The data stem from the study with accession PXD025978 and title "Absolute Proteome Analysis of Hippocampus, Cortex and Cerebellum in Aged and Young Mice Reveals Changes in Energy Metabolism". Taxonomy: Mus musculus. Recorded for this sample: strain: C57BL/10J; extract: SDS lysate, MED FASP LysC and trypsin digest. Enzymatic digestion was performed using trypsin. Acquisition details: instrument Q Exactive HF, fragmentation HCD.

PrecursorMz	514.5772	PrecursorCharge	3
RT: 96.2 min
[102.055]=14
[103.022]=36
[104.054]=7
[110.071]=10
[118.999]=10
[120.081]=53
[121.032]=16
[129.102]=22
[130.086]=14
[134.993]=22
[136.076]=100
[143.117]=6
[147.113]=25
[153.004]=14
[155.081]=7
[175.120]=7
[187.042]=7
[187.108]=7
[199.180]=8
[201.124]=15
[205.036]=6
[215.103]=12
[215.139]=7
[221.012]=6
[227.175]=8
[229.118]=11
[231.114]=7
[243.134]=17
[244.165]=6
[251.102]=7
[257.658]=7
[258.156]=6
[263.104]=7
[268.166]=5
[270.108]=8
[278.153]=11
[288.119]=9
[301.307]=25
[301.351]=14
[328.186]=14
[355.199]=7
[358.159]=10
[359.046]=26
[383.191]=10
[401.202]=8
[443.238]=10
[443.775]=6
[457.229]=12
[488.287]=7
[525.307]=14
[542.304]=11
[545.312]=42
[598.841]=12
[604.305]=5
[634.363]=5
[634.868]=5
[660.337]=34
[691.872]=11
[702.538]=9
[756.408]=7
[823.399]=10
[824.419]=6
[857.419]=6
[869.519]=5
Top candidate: VDIEFDYDGPLMK (99%)
PTMs: none
Elemental formula: C70H104N14O23S
Theoretical neutral mass: 1540.7119 Da
Intensity explained: 56%
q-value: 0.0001
Order not fixed by the main ion series: V1-D2, P10-L11
Ions assigned: 147.113 = y1, 278.153 = y2, 488.287 = y4, 545.312 = y5, 660.337 = y6, 823.399 = y7, 215.103 = b2, 328.186 = b3, 457.229 = b4, 604.305 = b5, 129.102 = y1-18, 130.086 = y1-17, 187.108 = a2, 155.081 = internal GP, 201.124 = internal DI-28, 215.139 = internal IE-28, 229.118 = internal DI, 243.134 = internal IE, 263.104 = internal FD, 268.166 = internal GPL, 270.108 = internal DGP, 358.159 = internal DIE, 383.191 = internal DGPL, 102.055 = E immonium, 104.054 = M immonium, 120.081 = F immonium, 136.076 = Y immonium